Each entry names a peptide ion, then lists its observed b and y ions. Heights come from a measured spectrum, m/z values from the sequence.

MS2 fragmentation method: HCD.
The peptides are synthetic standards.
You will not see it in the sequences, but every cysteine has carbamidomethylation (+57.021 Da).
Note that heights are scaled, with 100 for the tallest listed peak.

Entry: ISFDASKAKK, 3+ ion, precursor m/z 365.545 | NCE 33
147.113 34 y1+
201.123 9 b2+
275.208 16 y2+
281.190 2 y5++
316.708 6 y6++
346.245 27 y3+
374.222 11 y7++
447.756 17 y8++
474.340 15 y4+
491.272 13 y9++
561.372 30 y5+
632.409 44 y6+
747.436 100 y7+
894.504 3 y8+

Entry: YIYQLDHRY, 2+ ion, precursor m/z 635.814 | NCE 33
277.155 35 b2+
338.182 7 y2+
416.209 9 y6++
440.218 4 b3+
475.241 100 y3+
497.741 31 y7++
545.277 2 b8++
554.283 10 y8++
568.277 2 b4+
590.268 20 y4+
703.352 38 y5+
796.388 4 b6+
831.411 45 y6+
994.474 99 y7+
1107.558 6 y8+

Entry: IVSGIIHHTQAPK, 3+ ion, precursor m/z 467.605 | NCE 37
147.113 30 y1+
213.160 22 b2+
244.166 100 y2+
315.203 20 y3+
341.188 5 y6++
357.213 4 b4+
409.717 32 y7++
443.261 10 y4+
466.259 11 y8++
470.297 1 b5+
522.801 4 y9++
544.309 34 y5+
551.312 5 y10++
594.828 22 y11++
644.362 6 y12++
681.368 47 y6+
818.427 36 y7+
931.511 13 y8+
1101.616 2 y10+

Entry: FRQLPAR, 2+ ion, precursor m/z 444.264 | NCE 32
175.119 100 y1+
304.177 33 b2+
343.209 78 y3+
432.235 22 b3+
456.293 44 y4+
545.319 78 b4+
584.352 100 y5+
713.409 56 b6+

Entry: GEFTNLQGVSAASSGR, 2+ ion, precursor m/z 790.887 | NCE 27
175.119 1 y1+
187.071 5 b2+
232.140 3 y2+
319.172 6 y3+
334.140 7 b3+
406.204 14 y4+
435.187 8 b4+
477.242 12 y5+
548.279 13 y6+
573.797 1 y12++
624.321 3 y13++
635.311 60 y7+
662.314 17 b6+
697.855 5 y14++
734.379 12 y8+
762.376 1 y15++
790.373 10 b7+
791.401 100 y9+
847.394 2 b8+
919.459 73 y10+
946.463 4 b9+
1032.543 24 y11+
1146.586 19 y12+
1175.569 1 b12+
1247.634 8 y13+
1394.702 1 y14+

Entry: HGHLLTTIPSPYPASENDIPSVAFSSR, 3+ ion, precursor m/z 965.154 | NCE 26
425.725 9 y8++
437.251 5 b8++
496.251 5 y4+
558.315 11 b5+
567.289 13 y5+
659.362 10 b6+
743.396 8 b14++
760.410 8 b7+
788.884 51 y15++
850.442 100 y8+
851.433 43 b16++
873.494 45 b8+
918.942 14 y17++
963.526 18 y9+
965.968 70 b18++
1010.984 20 y19++
1022.510 9 b19++
1057.579 15 b10+
1078.553 9 y10+
1192.596 12 y11+
1317.695 32 b12+
1321.638 10 y12+
1408.670 10 y13+
1479.707 6 y14+
1576.760 20 y15+

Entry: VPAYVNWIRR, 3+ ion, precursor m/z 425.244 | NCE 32
175.119 12 y1+
197.128 2 b2+
372.717 3 y5++
422.251 8 y6++
444.304 1 y3+
503.783 46 y7++
539.301 100 y8++
587.828 43 y9++
630.383 1 y4+
744.426 2 y5+
843.495 1 y6+

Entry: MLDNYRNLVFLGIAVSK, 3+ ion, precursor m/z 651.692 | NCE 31
147.113 10 y1+
234.145 34 y2+
245.132 24 b2+
333.213 17 y3+
360.159 6 b3+
404.250 27 y4+
454.208 18 b7++
510.750 31 b8++
517.334 10 y5+
560.284 5 b9++
574.356 90 y6+
658.906 3 y12++
687.440 42 y7+
740.438 7 y13++
793.366 7 b6+
797.459 17 y14++
834.508 100 y8+
854.973 82 y15++
860.466 2 b15++
907.409 29 b7+
911.515 35 y16++
933.577 14 y9+
1020.493 38 b8+
1119.562 34 b9+
1266.630 11 b10+

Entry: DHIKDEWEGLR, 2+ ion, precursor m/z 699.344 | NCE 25
175.119 8 y1+
253.093 96 b2+
345.224 15 y3+
366.177 62 b3+
474.267 4 y4+
494.272 9 b4+
516.759 2 y8++
573.301 13 y9++
609.299 9 b5+
641.831 100 y10++
660.346 13 y5+
738.342 6 b6+
789.389 19 y6+
904.416 40 y7+
924.421 2 b7+
1032.511 73 y8+
1053.464 7 b8+
1145.595 39 y9+
1223.569 4 b10+

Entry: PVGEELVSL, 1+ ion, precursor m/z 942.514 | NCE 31
197.128 17 b2+
254.150 21 b3+
383.193 70 b4+
512.235 72 b5+
625.319 100 b6+
724.388 36 b7+
811.420 9 b8+

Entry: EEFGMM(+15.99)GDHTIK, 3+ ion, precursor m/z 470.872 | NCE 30
147.113 53 y1+
259.092 12 b2+
260.197 16 y2+
335.680 6 y6++
361.245 15 y3+
409.197 58 y7++
474.717 39 y8++
498.303 20 y4+
503.228 100 y9++
576.762 38 y10++
613.330 6 y5+
670.352 70 y6+
817.387 51 y7+
948.428 2 y8+
1005.449 8 y9+

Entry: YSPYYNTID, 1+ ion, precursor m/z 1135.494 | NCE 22
462.219 4 y4+
511.219 8 b4+
625.283 15 y5+
674.282 25 b5+
788.325 20 b6+
885.399 100 y7+
889.373 29 b7+
972.431 4 y8+
1002.457 46 b8+

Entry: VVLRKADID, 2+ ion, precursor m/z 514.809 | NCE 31
134.045 6 y1+
199.144 53 b2+
247.129 30 y2+
312.228 3 b3+
334.234 2 b6++
362.156 2 y3+
391.748 100 b7++
415.740 24 y7++
448.290 59 b8++
465.274 34 y8++
468.329 7 b4+
561.288 6 y5+
596.424 11 b5+
667.461 19 b6+
717.389 11 y6+
782.488 58 b7+
830.473 57 y7+
895.572 3 b8+
929.541 10 y8+

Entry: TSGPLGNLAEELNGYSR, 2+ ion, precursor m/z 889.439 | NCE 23
175.119 5 y1+
262.151 11 y2+
425.214 4 y3+
456.245 11 b5+
482.236 10 y4+
513.267 6 b6+
596.279 17 y5+
627.310 5 b7+
709.363 14 y6+
740.394 14 b8+
766.889 45 y14++
795.400 100 y15++
811.431 7 b9+
838.405 20 y7+
838.916 8 y16++
940.473 5 b10+
967.448 27 y8+
1038.485 49 y9+
1069.516 6 b11+
1151.569 20 y10+
1182.600 6 b12+
1265.612 18 y11+
1296.643 5 b13+
1322.634 31 y12+
1435.718 3 y13+
1516.728 4 b15+